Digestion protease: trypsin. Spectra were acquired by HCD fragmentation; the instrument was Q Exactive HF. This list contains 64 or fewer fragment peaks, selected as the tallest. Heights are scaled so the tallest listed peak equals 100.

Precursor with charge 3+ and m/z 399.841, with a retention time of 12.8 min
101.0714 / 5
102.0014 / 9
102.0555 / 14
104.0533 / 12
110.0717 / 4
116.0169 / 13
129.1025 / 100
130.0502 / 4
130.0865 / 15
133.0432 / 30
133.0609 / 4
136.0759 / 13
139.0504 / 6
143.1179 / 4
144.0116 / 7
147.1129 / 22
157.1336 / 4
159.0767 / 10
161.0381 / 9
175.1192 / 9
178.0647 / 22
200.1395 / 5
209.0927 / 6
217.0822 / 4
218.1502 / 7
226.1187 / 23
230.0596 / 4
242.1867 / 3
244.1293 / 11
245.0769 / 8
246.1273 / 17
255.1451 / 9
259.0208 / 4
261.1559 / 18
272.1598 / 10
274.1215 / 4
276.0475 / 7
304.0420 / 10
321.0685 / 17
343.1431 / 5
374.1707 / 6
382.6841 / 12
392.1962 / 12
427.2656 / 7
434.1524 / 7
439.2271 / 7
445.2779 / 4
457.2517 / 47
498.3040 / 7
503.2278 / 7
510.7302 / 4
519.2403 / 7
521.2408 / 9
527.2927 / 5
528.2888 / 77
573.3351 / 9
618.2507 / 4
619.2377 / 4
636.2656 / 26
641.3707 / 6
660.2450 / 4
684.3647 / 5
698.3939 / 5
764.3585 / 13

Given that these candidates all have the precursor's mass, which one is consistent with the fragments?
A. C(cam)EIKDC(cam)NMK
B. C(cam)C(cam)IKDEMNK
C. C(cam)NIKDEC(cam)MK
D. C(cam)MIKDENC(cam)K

Option B: C(cam)C(cam)IKDEMNK.

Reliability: firm
Marked peaks: 147.1129: y1; 261.1559: y2; 392.1962: y3; 521.2408: y4; 636.2656: y5; 764.3585: y6; 382.6841: y6(2+); 439.2271: y7(2+); 519.2403: y8(2+); 321.0685: b2; 434.1524: b3; 129.1025: y1-H2O; 130.0865: y1-NH3; 244.1293: y2-NH3; 503.2278: y4-H2O; 618.2507: y5-H2O; 619.2377: y5-NH3; 374.1707: y6-NH3(2+); 510.7302: y8-NH3(2+); 660.2450: b5-NH3; 133.0432: a1; 102.0555: imm E; 104.0533: imm M